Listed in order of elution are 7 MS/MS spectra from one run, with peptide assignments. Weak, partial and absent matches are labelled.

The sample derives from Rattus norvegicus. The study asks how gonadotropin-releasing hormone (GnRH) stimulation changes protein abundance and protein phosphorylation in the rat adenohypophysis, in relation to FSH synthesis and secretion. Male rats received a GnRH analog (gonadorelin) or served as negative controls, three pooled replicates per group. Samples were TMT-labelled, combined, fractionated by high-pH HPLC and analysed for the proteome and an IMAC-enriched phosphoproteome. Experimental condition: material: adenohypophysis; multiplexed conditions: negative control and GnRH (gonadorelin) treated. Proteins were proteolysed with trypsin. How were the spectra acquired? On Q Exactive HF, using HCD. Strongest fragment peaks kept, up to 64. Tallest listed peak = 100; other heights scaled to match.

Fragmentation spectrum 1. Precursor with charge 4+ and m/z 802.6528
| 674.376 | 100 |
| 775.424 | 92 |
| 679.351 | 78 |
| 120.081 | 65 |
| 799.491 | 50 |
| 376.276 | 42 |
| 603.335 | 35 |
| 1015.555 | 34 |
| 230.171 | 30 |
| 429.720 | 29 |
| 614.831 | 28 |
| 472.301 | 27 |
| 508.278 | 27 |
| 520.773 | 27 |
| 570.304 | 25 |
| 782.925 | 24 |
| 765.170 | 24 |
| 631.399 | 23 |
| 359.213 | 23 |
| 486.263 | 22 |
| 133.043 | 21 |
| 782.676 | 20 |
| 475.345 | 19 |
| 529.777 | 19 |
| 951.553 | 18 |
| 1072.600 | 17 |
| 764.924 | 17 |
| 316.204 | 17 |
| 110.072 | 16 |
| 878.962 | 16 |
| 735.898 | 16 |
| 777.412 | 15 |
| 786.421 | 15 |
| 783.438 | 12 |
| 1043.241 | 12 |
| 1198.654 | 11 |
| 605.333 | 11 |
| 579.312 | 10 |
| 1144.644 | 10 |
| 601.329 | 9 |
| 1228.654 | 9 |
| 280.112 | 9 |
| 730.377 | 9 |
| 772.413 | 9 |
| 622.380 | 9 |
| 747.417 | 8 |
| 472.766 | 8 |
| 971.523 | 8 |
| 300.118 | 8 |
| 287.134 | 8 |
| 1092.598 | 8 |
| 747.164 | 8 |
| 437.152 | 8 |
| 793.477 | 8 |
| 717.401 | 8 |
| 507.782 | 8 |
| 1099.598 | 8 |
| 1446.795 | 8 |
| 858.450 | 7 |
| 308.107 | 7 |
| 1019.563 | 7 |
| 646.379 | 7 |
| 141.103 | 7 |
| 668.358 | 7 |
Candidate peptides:
- (tmt)-AYHEQLSVAEITNAC(cam)FEPAN(-nh3)QM(ox)VK(tmt) - low, 45%
- (tmt)-AYHEQLSVAEITNAC(cam)FEPANQ(-nh3)M(ox)VK(tmt) - very low, 25%
Measured neutral mass: 3206.582 Da
Fragment matches (first sequence): 110.072 = imm H, 120.081 = imm F, 133.043 = imm C(cam), 230.171 = whole tag, 280.112 = C(cam)F-CO internal, 287.134 = TNA internal, 308.107 = C(cam)F internal, 376.276 = y_1, 429.720 = b_5(2+), 437.152 = C(cam)FE internal, 475.345 = y_2, 486.263 = b_6(2+), 508.278 = y_7(2+), 520.773 = b_7-H2O(2+), 529.777 = b_7(2+), 570.304 = b_8-H2O(2+), 579.312 = b_8(2+), 601.329 = b_3, 614.831 = b_9(2+), 622.380 = y_3, 679.351 = b_10(2+), 730.377 = b_4, 735.898 = b_11(2+), 777.412 = b_12-H2O(2+), 786.421 = b_12(2+), 878.962 = b_14(2+), 951.553 = y_7-CH4SO, 971.523 = b_6, 1015.555 = y_7, 1228.654 = b_9

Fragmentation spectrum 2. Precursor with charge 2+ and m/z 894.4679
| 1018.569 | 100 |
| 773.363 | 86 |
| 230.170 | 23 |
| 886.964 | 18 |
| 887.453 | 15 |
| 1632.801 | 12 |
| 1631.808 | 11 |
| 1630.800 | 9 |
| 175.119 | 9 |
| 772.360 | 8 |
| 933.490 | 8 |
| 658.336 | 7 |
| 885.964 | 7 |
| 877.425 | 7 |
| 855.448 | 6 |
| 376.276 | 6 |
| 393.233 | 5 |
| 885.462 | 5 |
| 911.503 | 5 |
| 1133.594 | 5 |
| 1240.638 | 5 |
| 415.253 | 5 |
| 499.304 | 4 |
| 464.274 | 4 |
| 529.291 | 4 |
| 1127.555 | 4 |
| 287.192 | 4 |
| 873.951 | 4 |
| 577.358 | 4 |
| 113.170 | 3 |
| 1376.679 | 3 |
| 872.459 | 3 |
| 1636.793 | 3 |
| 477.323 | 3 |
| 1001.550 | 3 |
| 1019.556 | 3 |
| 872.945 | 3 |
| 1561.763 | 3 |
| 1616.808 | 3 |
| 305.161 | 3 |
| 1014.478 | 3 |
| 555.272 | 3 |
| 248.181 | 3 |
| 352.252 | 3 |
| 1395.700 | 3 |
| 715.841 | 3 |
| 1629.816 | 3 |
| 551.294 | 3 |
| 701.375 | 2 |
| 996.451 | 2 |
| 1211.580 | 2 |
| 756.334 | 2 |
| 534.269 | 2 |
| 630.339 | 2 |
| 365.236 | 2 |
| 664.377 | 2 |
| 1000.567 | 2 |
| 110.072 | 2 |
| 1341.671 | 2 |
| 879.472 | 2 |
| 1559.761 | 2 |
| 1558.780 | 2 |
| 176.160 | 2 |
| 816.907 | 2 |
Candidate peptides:
- (tmt)-YALYDASFETK(tmt) + a sodium ion in place of a proton (+21.982 Da) (site open) - low, 40%
Measured neutral mass: 1786.921 Da
Fragment matches: 230.170 = whole tag, 365.236 = a_1, 376.276 = y_1, 393.233 = b_1, 464.274 = b_2, 477.323 = y_2, 577.358 = b_3, 855.448 = b_5, 885.462 = parent-H2O(2+), 885.964 = parent-NH3(2+), 933.490 = y_6, 1211.580 = y_8, 1395.700 = y_10

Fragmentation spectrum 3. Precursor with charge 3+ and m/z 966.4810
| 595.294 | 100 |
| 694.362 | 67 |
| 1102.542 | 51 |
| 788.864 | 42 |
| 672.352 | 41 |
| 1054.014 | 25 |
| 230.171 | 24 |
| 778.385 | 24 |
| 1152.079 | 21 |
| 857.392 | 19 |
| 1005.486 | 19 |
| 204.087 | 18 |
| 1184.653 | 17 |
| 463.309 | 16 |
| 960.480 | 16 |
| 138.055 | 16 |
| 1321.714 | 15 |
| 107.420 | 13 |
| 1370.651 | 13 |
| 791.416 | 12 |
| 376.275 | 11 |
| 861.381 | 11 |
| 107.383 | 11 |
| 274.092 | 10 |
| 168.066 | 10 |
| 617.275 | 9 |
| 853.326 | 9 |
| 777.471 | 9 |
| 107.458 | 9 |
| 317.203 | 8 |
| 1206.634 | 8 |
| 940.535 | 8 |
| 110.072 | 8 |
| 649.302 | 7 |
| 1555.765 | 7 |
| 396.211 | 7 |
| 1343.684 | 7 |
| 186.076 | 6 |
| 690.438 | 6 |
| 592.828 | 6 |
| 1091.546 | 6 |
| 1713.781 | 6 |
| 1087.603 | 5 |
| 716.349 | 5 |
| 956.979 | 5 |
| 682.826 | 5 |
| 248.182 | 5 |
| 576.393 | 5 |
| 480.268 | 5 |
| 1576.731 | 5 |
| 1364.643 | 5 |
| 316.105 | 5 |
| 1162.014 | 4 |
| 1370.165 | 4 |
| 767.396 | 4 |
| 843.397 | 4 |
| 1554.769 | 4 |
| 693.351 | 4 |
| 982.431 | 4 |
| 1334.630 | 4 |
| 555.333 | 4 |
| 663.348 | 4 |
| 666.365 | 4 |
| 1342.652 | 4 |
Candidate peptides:
- (tmt)-SYDVPPPPMEPDHPFYSNISK(tmt) + a sodium ion in place of a proton (+21.982 Da) (site open) - high, 90%
Measured neutral mass: 2896.421 Da
Fragment matches: 110.072 = imm H, 230.171 = whole tag, 317.203 = b_1, 376.275 = y_1, 463.309 = y_2, 480.268 = b_2, 576.393 = y_3, 592.828 = y_8(2+), 595.294 = b_3, 666.365 = a_4, 690.438 = y_4, 694.362 = b_4, 767.396 = y_11(2+), 777.471 = y_5, 791.416 = b_5, 857.392 = b_13(2+), 940.535 = y_6, 960.480 = parent-H2O(3+), 1005.486 = y_15(2+), 1054.014 = y_16(2+), 1087.603 = y_7, 1102.542 = y_17(2+), 1152.079 = y_18(2+), 1184.653 = y_8, 1321.714 = y_9, 1364.643 = b_10, 1576.731 = b_12, 1713.781 = b_13

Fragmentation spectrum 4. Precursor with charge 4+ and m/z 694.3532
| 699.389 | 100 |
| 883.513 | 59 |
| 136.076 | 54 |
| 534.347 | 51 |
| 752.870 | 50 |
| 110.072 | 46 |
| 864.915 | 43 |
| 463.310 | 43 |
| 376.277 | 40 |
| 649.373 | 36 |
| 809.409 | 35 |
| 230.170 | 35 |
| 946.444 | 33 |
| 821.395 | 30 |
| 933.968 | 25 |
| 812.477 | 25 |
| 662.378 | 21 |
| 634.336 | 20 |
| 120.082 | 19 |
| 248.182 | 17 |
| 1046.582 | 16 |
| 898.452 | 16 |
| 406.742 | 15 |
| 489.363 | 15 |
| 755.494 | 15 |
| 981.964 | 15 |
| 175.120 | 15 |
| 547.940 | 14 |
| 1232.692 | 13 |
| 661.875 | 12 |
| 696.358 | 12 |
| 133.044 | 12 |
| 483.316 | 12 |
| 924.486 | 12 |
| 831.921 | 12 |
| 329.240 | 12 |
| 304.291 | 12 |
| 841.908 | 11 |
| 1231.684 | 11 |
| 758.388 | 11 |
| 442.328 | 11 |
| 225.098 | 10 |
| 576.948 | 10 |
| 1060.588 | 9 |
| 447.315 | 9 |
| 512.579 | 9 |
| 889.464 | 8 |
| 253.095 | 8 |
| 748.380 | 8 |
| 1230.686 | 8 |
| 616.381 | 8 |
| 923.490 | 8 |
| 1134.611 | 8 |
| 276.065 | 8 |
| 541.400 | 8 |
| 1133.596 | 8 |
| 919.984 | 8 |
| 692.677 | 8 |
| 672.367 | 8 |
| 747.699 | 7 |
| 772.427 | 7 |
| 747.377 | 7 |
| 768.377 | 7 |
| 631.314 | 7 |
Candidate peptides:
- (tmt)-GPVTDLAYSHDGAFLAVC(cam)DASK(tmt) + a sodium ion in place of a proton (+21.982 Da) (site open) - high, 90%
Measured neutral mass: 2773.384 Da
Fragment matches: 110.072 = imm H, 120.082 = imm F, 133.044 = imm C(cam), 136.076 = imm Y, 225.098 = SH internal, 230.170 = whole tag, 276.065 = C(cam)D internal, 376.277 = y_1, 463.310 = y_2, 483.316 = b_3, 534.347 = y_3, 547.940 = y_13(3+), 576.948 = y_14(3+), 649.373 = y_4, 692.677 = y_17(3+), 699.389 = b_5, 752.870 = y_12(2+), 768.377 = b_13(2+), 809.409 = y_5, 812.477 = b_6, 821.395 = y_13(2+), 841.908 = b_14(2+), 864.915 = y_14(2+), 883.513 = b_7, 898.452 = b_15(2+), 933.968 = b_16(2+), 946.444 = y_15(2+), 981.964 = y_16(2+), 1046.582 = b_8, 1133.596 = b_9

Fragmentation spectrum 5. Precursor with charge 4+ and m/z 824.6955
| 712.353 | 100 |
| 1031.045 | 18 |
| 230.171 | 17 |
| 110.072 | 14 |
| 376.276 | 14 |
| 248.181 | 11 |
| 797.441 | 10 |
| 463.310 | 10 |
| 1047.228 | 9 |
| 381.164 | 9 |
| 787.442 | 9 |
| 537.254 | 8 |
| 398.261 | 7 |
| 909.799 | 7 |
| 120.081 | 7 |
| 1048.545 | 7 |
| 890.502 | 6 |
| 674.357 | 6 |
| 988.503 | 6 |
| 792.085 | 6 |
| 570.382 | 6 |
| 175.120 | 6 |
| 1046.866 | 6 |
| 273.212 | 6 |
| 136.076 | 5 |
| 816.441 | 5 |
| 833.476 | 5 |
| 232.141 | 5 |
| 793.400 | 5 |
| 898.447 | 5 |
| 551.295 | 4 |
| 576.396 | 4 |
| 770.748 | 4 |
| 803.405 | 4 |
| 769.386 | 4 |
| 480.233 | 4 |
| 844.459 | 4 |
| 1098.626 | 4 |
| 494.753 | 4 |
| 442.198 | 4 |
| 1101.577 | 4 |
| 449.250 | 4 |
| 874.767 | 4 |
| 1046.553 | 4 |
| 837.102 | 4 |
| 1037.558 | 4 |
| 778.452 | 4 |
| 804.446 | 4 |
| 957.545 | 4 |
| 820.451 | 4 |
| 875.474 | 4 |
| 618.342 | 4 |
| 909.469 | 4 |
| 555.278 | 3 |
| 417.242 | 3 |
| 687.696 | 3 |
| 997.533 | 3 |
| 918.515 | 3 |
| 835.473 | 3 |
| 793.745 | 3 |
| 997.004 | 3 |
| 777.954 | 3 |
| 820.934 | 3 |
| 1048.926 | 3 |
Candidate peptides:
- (tmt)-ESVELPLTHPEYYEEMGIK(tmt)PPK(tmt), carrying a sodium ion in place of a proton (+21.982 Da) at an undetermined site - low, 40%
Measured neutral mass: 3294.753 Da
Fragment matches: 110.072 = imm H, 136.076 = imm Y, 230.171 = whole tag, 376.276 = y_1, 449.250 = PLTH internal, 570.382 = y_3, 618.342 = b_9(2+), 674.357 = b_4, 687.696 = y_13(3+), 787.442 = b_5, 909.469 = b_19(3+), 909.799 = b_19(3+) iso1, 1031.045 = y_13(2+), 1098.626 = b_8

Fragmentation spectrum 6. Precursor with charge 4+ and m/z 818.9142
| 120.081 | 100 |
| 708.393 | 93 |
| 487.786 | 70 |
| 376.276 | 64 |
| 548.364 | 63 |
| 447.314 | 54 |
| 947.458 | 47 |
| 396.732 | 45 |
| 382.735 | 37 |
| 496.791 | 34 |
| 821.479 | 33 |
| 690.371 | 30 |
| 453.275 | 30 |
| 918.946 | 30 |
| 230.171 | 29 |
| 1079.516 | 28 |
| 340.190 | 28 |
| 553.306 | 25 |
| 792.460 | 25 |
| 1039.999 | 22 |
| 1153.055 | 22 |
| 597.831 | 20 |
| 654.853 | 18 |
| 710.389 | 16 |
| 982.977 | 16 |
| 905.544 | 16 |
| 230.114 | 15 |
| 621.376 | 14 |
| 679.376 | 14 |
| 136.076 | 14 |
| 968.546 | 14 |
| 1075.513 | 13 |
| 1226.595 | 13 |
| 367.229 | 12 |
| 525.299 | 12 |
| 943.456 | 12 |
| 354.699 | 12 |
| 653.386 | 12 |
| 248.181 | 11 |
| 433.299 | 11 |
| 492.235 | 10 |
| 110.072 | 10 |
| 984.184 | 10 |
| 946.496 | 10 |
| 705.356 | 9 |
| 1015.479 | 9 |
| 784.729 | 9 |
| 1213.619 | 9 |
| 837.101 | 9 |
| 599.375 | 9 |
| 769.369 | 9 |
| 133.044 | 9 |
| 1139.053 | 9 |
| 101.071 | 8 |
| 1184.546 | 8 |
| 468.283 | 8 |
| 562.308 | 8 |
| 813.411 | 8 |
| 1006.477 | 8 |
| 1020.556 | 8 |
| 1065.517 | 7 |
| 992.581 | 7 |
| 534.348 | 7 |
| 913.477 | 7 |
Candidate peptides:
- (tmt)-HTGPGLLSMANC(triox)GQNTNSSQFFITLK(tmt) - very low, 30%
Measured neutral mass: 3271.628 Da
Fragment matches: 101.071 = imm Q, 110.072 = imm H, 120.081 = imm F, 230.171 = whole tag, 340.190 = b_5(2+), 367.229 = b_1, 376.276 = y_1, 396.732 = b_6(2+), 453.275 = b_7(2+), 468.283 = b_2, 487.786 = b_8-H2O(2+), 496.791 = b_8(2+), 525.299 = b_3, 553.306 = b_9-H2O(2+), 562.308 = b_9(2+), 597.831 = b_10(2+), 654.853 = b_11(2+), 679.376 = b_5, 792.460 = b_6, 905.544 = b_7, 982.977 = y_15(2+), 992.581 = b_8, 1039.999 = y_16(2+), 1075.513 = y_17(2+), 1184.546 = y_19(2+)

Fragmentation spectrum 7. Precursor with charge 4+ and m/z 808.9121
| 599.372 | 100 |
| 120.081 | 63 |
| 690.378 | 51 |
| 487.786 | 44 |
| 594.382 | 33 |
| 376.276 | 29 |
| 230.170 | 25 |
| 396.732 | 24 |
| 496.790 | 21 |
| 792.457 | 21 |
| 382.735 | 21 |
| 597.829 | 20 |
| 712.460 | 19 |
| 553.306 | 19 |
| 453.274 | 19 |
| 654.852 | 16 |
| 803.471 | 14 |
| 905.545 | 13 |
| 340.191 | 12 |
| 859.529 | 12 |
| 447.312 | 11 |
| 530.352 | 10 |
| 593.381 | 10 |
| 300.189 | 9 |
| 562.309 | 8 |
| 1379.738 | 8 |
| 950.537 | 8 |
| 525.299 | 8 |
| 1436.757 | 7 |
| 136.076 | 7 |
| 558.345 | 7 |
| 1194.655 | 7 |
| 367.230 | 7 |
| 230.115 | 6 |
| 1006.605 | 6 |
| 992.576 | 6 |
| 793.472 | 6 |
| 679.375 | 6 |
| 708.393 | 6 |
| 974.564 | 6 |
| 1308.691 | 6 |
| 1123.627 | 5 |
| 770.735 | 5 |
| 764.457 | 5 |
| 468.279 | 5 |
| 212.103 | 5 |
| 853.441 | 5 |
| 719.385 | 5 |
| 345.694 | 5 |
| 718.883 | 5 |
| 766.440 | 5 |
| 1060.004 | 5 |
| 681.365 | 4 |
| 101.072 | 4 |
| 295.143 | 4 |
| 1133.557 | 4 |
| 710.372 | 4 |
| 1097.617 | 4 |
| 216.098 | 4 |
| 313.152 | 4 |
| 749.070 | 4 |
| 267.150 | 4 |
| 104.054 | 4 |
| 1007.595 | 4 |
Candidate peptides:
- (tmt)-HTGPGILSMANAGPN(-nh3)TNGSQFFIC(cam)TAK(tmt) - very low, 25%
- (tmt)-HTGPGILSMANAGPNTN(-nh3)GSQFFIC(cam)TAK(tmt) - very low, 25%
- (tmt)-HTGPGILSMANAGPNTNGSQ(-nh3)FFIC(cam)TAK(tmt) - very low, 15%
Measured neutral mass: 3231.619 Da
Fragment matches (first sequence): 101.072 = imm Q, 104.054 = imm M, 120.081 = imm F, 212.103 = GPG internal, 216.098 = TN internal, 230.170 = whole tag, 267.150 = FF-CO internal, 295.143 = FF internal, 313.152 = TGPG internal, 340.191 = b_5(2+), 345.694 = y_4-H2O(2+), 367.230 = b_1, 376.276 = y_1, 396.732 = b_6(2+), 447.312 = y_2, 453.274 = b_7(2+), 468.279 = b_2, 487.786 = b_8-H2O(2+), 496.790 = b_8(2+), 525.299 = b_3, 530.352 = y_3-H2O, 553.306 = b_9-H2O(2+), 562.309 = b_9(2+), 597.829 = b_10(2+), 654.852 = b_11(2+), 679.375 = b_5, 681.365 = b_12-H2O(2+), 690.378 = b_12(2+), 708.393 = y_4, 710.372 = b_13-NH3(2+), 718.883 = b_13(2+), 719.385 = b_13(2+) iso1, 792.457 = b_6, 803.471 = y_5-H2O, 905.545 = b_7, 950.537 = y_6-H2O, 974.564 = b_8-H2O, 992.576 = b_8, 1097.617 = y_7-H2O, 1123.627 = b_9, 1194.655 = b_10, 1308.691 = b_11, 1379.738 = b_12, 1436.757 = b_13